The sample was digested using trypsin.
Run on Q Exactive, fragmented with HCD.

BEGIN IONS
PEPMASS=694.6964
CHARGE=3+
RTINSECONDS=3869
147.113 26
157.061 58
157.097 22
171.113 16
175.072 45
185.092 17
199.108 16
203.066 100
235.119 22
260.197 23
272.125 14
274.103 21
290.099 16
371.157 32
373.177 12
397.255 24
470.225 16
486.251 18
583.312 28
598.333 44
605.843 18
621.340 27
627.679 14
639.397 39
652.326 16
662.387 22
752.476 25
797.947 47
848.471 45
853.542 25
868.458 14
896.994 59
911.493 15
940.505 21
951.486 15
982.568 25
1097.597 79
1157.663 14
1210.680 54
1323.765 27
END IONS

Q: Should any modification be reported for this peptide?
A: Yes. The peptide carries the following: a diglycine remnant of ubiquitin on K15.

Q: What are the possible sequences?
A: SDSPTGDVLLDETLK[+114.0429]HIK, very strong

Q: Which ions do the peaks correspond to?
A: 147.113 is y1, 260.197 is y2, 397.255 is y3, 639.397 is y4, 752.476 is y5, 982.568 is y7, 1097.597 is y8, 1210.680 is y9, 605.843 is y9^2, 1323.765 is y10, 662.387 is y10^2, 797.947 is y13^2, 848.471 is y14^2, 896.994 is y15^2, 598.333 is y15^3, 940.505 is y16^2, 203.066 is b2, 290.099 is b3, 175.072 is a2, 157.097 is int SP-CO, 171.113 is int PT-CO, 185.092 is int SP, 199.108 is int PT, 272.125 is int GDV, 274.103 is int TGD, 371.157 is int PTGD, 470.225 is int PTGDV, 583.312 is int PTGDVL